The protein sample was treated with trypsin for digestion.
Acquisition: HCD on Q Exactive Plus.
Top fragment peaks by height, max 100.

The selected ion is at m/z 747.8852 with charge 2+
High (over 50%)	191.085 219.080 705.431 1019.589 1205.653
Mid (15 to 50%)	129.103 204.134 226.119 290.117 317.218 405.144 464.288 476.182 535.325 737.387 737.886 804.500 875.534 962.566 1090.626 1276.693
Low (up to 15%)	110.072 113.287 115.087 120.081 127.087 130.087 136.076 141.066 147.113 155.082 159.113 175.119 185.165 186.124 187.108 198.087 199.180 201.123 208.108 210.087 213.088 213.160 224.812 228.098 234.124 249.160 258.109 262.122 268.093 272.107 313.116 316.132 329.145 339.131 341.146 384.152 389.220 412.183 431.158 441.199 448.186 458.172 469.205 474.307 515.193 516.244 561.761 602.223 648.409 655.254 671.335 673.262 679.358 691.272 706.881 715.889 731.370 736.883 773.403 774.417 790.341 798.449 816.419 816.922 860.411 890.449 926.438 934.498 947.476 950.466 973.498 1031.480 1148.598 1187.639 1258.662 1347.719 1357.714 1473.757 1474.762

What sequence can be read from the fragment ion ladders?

Precursor (2+) at m/z 747.8852: neutral mass 1493.756 Da.

y-ion ladder, read starting at the C-terminus, from H2O plus a proton (19.018):
y1 147.113: +128.095 = K
y2 204.134: +57.021 = G
y3 317.218: +113.084 = L/I
y4 464.288: +147.070 = F
y5 535.325: +71.037 = A
y6 648.409: +113.084 = L/I
y7 705.431: +57.022 = G
y8 804.500: +99.069 = V
y9 875.534: +71.034 = A
y10 962.566: +87.032 = S
y11 1019.589: +57.023 = G
y12 1090.626: +71.037 = A
y13 1205.653: +115.027 = D
y14 1276.693: +71.040 = A
y15 1347.719: +71.026 = A
Gap from the last y ion to MH+: 147.04 = M(+15.99)

With a proton (1.007) as the starting point, the b ladder from the N-terminus reads:
b2 219.080: +218.073 = a mass that would fit A + M(+15.99), or M + S
b3 290.117: +71.037 = A
b4 405.144: +115.027 = D
b5 476.182: +71.038 = A
b 691.272: +215.090 = a mass that would fit N + T, or Q + S
b 790.341: +99.069 = V
b 1031.480: +241.139 = a mass that would fit L/I + Q

The peptide assignment is M[+15.9949]AADAGSAVGIAFLGK, for which the calculated mass is 1493.755 Da. These steps cannot tell L from I.

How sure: 99%
Peak assignments:
ion	m/z
y1 +K	147.113
y2 +G	204.134
y3 +L	317.218
y4 +F	464.288
y5 +A	535.325
y6 +I	648.409
y7 +G	705.431
y8 +V	804.500
y9 +A	875.534
y10 +S	962.566
y11 +G	1019.589
y12 +A	1090.626
y13 +D	1205.653
y14 +A	1276.693
y15 +A	1347.719
b2 +M[+15.9949]A	219.080
b3 +A	290.117
b4 +D	405.144
b5 +A	476.182
b8 +GSA	691.272
b9 +V	790.341
b12 +GIA	1031.480
y1-H2O	129.103
y1-NH3	130.087
y2-H2O	186.124
y2-NH3	187.108
y13-H2O	1187.639
b2-CH4SO	155.082
b3-CH4SO	226.119
b3-H2O	272.107
b4-CH4SO	341.146
b5-CH4SO	412.183
b5-H2O	458.172
b6-CH4SO	469.205
b6-H2O	515.193
b7-H2O	602.223
b8-H2O	673.262
a2	191.085
a3	262.122
a5	448.186
prec-CH4SO++	715.889
internal-AAD	258.109
internal-AADA	329.145
internal-GIAF	389.220
immonium F	120.081